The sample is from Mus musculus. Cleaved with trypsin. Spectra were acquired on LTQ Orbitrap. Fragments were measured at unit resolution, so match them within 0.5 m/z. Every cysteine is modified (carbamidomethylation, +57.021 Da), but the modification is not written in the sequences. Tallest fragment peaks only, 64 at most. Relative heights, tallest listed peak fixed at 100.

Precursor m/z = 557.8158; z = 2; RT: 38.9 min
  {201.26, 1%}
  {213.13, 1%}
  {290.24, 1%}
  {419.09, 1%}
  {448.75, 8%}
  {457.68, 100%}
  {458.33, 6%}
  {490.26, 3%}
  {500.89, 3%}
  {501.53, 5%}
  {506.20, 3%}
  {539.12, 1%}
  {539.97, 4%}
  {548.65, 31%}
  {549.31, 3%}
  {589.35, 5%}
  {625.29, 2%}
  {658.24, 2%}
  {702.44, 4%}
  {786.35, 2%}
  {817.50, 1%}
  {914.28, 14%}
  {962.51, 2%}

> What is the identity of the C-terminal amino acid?
That is lysine (K).

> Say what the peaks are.
290.24 -> y2 | 448.75 -> y8-H2O 2+ | 457.68 -> y8 2+ | 490.26 -> y4 | 501.53 -> y9 2+ | 548.65 -> p-H2O 2+ | 589.35 -> y5 | 702.44 -> y6 | 914.28 -> y8 | 962.51 -> b9

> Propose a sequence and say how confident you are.
LSPDIVAEHK(+6.02), 0.99